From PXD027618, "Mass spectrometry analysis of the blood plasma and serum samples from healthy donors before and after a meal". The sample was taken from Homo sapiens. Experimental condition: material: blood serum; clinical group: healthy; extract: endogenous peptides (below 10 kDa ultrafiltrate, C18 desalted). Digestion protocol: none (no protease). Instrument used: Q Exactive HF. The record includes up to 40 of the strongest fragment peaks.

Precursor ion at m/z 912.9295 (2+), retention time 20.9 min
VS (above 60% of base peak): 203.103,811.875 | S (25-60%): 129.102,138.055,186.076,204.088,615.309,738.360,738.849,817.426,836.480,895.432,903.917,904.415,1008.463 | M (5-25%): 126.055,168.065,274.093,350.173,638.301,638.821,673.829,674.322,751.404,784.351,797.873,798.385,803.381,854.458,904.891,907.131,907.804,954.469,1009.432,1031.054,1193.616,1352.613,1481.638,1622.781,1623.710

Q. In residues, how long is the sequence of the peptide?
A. A total of 17 residues.

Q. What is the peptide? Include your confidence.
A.
1. NTKESSSHHPGIAEFPS: 99%

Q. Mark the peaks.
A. y2 = 203.10; b15++ = 811.88; b9 = 1008.46; b14++ = 738.36; b14++ isotope = 738.85; y8 = 817.43; parent-NH3++ = 904.42; parent-H2O++ = 903.92; internal PGIAEF = 615.31; b12++ = 638.30; b15-NH3++ = 803.38; b13++ = 673.83; b15 = 1622.78; y13 = 1352.61; y14 = 1481.64; y3 = 350.17; y9 = 954.47; b13++ isotope = 674.32

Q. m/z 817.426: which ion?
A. m/z 817.426, ion y8, the last 8 residues (PGIAEFPS), charge 1+.

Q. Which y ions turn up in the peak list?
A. y2, y3, y8, y9, y13 and y14.

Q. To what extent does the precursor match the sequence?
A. m/z (calc) = 912.9292; error = +0.3 ppm.

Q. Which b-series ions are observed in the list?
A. b9, b12, b13, b14 and b15.